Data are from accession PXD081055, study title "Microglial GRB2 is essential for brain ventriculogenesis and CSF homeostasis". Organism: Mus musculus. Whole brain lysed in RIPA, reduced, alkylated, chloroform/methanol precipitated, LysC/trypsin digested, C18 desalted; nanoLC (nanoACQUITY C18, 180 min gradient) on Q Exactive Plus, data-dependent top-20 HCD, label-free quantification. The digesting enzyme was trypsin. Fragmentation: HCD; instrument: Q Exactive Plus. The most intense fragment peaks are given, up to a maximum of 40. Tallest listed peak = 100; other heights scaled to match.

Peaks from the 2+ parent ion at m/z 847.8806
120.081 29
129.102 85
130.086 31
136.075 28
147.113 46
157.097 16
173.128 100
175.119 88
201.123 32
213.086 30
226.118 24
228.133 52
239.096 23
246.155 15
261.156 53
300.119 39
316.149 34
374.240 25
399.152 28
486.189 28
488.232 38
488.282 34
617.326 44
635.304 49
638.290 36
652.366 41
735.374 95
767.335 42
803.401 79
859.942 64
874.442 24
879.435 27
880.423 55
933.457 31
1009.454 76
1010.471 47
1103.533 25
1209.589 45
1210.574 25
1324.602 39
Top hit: SPDADSIEIEGTSSMR - 0.99
PTMs: none; Share of listed intensity explained: 31%; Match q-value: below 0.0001; Source protein: Neurocan core protein (Ncan, P55066); Location: 710-725; Species: Mus musculus; Measured neutral mass: 1693.747 Da; Stretches of unproven order: S1-D3, S6-I7, G11-M15
Fragment assignments: a2 at 157.097; y1 at 175.119; b3 at 300.119; DSI internal at 316.149; PDAD internal at 399.152; b5 at 486.189; y6 at 638.290; y7 at 767.335; y8 at 880.423; y9 at 1009.454; y11 at 1209.589; y12 at 1324.602